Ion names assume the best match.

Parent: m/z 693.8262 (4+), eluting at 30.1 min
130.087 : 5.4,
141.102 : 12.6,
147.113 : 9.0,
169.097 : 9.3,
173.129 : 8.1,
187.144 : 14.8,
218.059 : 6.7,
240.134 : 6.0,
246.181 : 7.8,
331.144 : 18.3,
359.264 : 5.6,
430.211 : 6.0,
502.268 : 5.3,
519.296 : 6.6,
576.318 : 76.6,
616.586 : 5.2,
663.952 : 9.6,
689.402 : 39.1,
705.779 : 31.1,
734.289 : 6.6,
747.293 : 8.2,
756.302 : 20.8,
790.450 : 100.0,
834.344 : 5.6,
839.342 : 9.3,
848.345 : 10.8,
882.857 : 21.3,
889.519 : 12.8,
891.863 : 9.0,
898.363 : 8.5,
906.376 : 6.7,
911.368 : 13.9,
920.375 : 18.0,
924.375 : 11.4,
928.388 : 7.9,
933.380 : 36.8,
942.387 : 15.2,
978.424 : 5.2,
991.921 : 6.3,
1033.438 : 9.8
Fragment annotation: 130.087 y1-NH3, 141.102 a2, 147.113 y1, 169.097 b2, 218.059 internal-C(cam)G, 246.181 y2, 331.144 internal-LGC(cam), 359.264 y3, 430.211 internal-GC(cam)LV, 502.268 b5, 519.296 y4, 576.318 y5, 689.402 y6, 790.450 y7, 889.519 y8
Interpretation: APSVFPLAPC(cam)C(cam)GDTPSSTVTLGC(cam)LVK with a potassium ion in place of a proton (+37.956 Da) (unlocalised) [40%]
Measured neutral mass: 2771.276 Da

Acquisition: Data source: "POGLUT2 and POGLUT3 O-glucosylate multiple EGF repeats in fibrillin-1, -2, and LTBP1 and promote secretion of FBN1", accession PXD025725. The sample was sourced from Homo sapiens. Sample details: strain: primary dermal fibroblasts; material: FBN1 immunoprecipitated from conditioned medium; protein: endogenous full-length FBN1. Enzyme: trypsin. The mass spectrometer used was Q Exactive, with HCD as the fragmentation method.